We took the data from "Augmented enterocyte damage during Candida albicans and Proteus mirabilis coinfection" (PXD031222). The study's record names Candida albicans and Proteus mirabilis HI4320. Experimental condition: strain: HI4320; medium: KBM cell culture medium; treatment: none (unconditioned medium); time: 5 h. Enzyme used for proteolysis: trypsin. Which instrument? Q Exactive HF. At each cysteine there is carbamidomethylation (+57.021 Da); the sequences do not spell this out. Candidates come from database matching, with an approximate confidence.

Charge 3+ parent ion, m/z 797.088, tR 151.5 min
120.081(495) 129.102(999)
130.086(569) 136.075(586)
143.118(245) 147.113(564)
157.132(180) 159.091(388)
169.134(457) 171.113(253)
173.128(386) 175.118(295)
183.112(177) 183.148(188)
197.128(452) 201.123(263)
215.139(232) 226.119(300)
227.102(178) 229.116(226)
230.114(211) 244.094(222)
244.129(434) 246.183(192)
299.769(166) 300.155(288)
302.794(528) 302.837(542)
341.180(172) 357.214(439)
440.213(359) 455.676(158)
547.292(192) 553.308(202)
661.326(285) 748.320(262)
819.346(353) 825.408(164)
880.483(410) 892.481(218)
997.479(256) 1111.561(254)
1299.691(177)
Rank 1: KDLPVNEIEQLLAQHNDWVK
Conf.: 0.90
Other contenders: none
Modifications: none
Formula: C107H169N29O33
Calculated mass: 2388.2438 Da
Bonds covered: 7 of 19
Protein: Aspartate-semialdehyde dehydrogenase (asd, B4F0U9)
Residues: 285-304
Observed mass: 2388.242 Da
Residues whose order the peaks leave open: K1-D2, P4-L12, A13-H15, D17-W18
Ion assignments: 129.102 -> y1-H2O; 130.086 -> y1-NH3; 147.113 -> y1; 159.091 -> imm(W); 226.119 -> b2-H2O; 227.102 -> b2-NH3; 244.129 -> b2; 246.183 -> y2; 357.214 -> b3; 440.213 -> int PVNE; 547.292 -> y4; 661.326 -> y5; 892.481 -> b8-NH3; 997.479 -> y8